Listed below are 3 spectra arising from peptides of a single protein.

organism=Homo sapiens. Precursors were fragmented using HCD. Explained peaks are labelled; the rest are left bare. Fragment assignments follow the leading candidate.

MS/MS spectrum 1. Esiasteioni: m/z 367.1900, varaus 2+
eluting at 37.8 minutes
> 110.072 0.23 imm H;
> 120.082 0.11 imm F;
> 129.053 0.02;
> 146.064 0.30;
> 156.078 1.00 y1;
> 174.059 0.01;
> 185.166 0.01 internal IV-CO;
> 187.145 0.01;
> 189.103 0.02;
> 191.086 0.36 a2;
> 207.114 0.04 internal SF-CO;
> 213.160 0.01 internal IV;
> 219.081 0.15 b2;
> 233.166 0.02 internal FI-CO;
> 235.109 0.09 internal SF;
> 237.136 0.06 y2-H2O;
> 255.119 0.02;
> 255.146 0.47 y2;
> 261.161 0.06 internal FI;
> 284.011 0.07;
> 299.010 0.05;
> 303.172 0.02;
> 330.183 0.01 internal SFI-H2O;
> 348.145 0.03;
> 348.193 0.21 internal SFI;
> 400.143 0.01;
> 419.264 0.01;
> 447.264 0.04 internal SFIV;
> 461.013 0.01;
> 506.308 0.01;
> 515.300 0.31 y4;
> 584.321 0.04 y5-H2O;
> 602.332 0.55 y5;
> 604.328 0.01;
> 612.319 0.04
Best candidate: MSFIVH
ID confidence: very likely, 90%

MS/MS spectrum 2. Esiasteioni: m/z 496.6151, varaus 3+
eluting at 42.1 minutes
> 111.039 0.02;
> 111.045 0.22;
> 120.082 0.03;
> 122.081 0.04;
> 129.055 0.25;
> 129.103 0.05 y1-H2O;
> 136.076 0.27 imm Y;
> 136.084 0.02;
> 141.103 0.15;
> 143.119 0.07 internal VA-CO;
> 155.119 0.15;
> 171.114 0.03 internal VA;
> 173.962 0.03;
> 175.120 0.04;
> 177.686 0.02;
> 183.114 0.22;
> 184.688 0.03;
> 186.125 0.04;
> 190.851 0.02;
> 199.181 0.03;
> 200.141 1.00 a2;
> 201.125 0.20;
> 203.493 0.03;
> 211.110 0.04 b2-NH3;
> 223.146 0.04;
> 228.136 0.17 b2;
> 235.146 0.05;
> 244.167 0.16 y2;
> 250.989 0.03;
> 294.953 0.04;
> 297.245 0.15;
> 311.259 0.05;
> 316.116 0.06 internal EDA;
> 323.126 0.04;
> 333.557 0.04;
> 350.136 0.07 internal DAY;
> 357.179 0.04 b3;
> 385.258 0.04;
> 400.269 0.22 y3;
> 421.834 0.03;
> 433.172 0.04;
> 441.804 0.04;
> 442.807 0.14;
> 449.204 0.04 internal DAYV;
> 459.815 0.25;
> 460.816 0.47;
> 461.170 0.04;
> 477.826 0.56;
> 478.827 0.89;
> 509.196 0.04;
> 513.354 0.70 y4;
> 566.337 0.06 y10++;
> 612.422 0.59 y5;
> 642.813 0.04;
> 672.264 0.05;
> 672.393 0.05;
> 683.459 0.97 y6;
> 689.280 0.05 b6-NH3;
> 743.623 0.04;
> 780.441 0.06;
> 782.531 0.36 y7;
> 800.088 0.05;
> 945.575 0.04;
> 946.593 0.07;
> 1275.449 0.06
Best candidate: NIEDAYVAVIRPK
ID confidence: near certain, 99%

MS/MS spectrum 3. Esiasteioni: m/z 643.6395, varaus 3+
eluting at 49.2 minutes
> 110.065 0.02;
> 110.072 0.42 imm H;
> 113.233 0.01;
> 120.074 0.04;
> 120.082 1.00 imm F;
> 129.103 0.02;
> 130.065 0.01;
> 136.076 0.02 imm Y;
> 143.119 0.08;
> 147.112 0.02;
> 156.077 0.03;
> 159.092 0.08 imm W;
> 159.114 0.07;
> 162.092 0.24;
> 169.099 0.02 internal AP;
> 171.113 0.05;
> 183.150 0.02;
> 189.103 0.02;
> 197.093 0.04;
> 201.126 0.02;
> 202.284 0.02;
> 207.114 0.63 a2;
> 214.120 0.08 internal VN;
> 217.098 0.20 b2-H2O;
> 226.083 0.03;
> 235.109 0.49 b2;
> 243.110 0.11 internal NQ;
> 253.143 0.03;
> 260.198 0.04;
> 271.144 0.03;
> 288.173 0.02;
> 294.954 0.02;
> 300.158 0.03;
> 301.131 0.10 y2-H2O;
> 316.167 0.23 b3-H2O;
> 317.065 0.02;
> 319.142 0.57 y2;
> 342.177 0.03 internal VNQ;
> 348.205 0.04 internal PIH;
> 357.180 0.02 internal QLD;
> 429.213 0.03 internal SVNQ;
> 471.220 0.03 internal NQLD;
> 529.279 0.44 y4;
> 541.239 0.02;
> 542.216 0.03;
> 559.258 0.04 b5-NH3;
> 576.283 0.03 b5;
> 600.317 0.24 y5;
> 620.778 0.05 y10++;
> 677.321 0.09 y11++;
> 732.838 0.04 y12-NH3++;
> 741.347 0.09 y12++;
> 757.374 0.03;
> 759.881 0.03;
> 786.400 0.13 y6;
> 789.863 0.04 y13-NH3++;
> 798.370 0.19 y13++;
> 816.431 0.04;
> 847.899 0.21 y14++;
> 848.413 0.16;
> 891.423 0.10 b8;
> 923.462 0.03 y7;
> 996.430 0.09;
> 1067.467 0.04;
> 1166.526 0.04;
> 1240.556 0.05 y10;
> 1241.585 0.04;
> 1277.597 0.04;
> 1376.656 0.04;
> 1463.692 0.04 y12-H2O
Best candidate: FSVNQLDSDHWAPIHY
ID confidence: near certain, 99%

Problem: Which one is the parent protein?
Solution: Krev interaction trapped protein 1 (KRIT1, O00522).

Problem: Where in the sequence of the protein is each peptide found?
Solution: NIEDAYVAVIRPK (6-18), FSVNQLDSDHWAPIHY (312-327), MSFIVH (706-711).

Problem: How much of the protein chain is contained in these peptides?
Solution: The protein has 736 residues and they cover 35 of them (5%).